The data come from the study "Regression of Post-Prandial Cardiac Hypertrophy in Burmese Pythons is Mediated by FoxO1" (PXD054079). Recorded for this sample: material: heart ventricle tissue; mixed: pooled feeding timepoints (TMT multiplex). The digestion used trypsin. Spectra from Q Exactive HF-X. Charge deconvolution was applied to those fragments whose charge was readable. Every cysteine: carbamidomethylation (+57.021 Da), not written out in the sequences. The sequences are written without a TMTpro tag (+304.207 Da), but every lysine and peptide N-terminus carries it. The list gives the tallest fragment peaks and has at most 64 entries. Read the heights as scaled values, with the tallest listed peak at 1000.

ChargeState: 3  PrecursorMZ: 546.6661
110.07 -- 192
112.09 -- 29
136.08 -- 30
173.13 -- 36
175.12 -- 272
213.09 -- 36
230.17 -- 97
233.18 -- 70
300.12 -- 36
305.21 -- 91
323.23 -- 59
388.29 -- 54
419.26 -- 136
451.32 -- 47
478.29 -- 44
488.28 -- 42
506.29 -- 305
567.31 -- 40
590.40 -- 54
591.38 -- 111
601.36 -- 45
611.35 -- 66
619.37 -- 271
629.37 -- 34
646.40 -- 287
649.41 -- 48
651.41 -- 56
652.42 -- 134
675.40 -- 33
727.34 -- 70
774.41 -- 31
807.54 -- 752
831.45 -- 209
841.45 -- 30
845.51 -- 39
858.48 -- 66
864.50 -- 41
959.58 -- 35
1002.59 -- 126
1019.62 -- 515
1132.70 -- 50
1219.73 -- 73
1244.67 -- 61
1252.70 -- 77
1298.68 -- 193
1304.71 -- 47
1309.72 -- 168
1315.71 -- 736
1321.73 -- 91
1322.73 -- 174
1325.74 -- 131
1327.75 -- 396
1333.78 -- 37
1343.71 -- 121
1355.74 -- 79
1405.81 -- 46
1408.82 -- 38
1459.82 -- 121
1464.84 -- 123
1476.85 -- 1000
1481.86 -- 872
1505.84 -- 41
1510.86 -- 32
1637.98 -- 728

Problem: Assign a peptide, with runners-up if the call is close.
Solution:
#1 NSIPDSLKR	secure, 99%

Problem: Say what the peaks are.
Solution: 112.09 (imm R-NH3), 175.12 (y1), 300.12 (int. PDS), 305.21 (tag ion), 419.26 (b1), 478.29 (a2), 488.28 (b2-H2O), 506.29 (b2), 590.40 (y2-NH3), 591.38 (a3), 601.36 (b3-H2O), 619.37 (b3), 807.54 (y4), 831.45 (b5), 845.51 (int. PDSLK), 1002.59 (y6-NH3), 1019.62 (y6), 1132.70 (y7), 1219.73 (y8), 1637.98 (precursor)

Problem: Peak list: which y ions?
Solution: y1, y4, y6, y7 and y8.